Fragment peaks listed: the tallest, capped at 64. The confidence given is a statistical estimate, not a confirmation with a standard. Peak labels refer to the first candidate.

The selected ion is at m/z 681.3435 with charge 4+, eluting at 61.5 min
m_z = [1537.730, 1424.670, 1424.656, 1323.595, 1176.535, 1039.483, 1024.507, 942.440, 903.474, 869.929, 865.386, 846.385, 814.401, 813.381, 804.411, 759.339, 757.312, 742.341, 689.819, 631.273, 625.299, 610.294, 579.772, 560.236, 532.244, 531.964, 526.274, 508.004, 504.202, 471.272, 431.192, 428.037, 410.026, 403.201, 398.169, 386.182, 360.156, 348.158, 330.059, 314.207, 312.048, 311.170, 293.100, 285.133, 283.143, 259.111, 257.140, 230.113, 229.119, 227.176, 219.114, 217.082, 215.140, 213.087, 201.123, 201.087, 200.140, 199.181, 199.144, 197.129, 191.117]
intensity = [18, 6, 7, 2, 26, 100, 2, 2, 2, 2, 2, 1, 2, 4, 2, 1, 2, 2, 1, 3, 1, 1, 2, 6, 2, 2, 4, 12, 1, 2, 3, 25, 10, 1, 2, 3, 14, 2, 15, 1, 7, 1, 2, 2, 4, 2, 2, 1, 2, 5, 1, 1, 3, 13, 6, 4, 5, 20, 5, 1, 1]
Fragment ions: 197.129 IT-H2O internal; 199.181 a2; 201.087 AE internal; 201.123 SI internal; 213.087 PD internal; 215.140 IT internal; 217.082 SE internal; 219.114 y5³⁺; 227.176 b2; 257.140 FH-CO internal; 285.133 FH internal; 314.207 SII internal; 348.158 FAE internal; 360.156 PDF internal; 386.182 TFH internal; 431.192 PDFA internal; 526.274 y4; 560.236 PDFAE internal; 579.772 y10-H2O²⁺; 631.273 PDFAEA internal; 742.341 y6; 813.381 y7; 942.440 y8; 1024.507 y19-H2O²⁺; 1039.483 y9; 1176.535 y10; 1323.595 y11; 1424.656 y12; 1537.730 y13
Putative peptide: IIPDFAEAGASIITFHPEASEHVDR
Confidence: good
Modified residues: none
Bond coverage: 11 of 24

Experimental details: Digestion protease: trypsin.